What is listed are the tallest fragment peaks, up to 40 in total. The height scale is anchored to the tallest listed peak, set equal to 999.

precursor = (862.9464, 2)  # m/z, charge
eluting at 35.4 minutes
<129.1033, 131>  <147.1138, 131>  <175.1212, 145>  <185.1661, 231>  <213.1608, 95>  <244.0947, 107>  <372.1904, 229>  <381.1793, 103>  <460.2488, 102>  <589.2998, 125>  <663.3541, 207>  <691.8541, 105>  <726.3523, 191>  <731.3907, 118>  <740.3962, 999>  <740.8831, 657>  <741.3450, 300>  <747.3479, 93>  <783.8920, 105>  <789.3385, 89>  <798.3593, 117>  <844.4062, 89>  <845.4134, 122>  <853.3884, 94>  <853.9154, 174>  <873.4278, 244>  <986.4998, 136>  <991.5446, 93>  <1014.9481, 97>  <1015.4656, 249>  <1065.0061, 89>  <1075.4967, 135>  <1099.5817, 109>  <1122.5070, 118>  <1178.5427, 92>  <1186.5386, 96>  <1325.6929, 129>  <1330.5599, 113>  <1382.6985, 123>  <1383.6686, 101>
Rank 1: TGSPGPELLFHEGQQK
Certainty: high
Molecular formula: C76H117N21O25; Theoretical neutral mass: 1723.8529 Da; Mass error: +14.7 ppm; Share of listed intensity explained: 48%; Backbone bonds with an ion: 11 of 15; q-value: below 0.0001; From protein: Zinc finger MYM-type protein 3 (ZMYM3, Q14202); Protein positions: 462-477; Taxon: Homo sapiens; Measured neutral mass: 1723.878 Da
Ions assigned:
y1-H2O+	129.1033
y1+	147.1138
internal-PGPE	381.1793
y4+	460.2488
y5+	589.2998
y11++	663.3541
y12++	691.8541
y6+	726.3523
y13-H2O++	731.3907
y13++	740.3962
y14++	783.8920
precursor-H2O++	853.9154
y7+	873.4278
y8+	986.4998
y9+	1099.5817
y11+	1325.6929
y12+	1382.6985

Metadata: Origin (species): Homo sapiens. Urea lysis, FASP trypsin digestion; nanoLC (EASY nLC 1200, 30 cm C18, 150 min gradient) on Q Exactive HF-X, data-dependent acquisition, HCD top 60. Experimental condition: strain: HK-2; material: cells; treatment: sodium oxalate. The protease used was trypsin. Ions fragmented via HCD.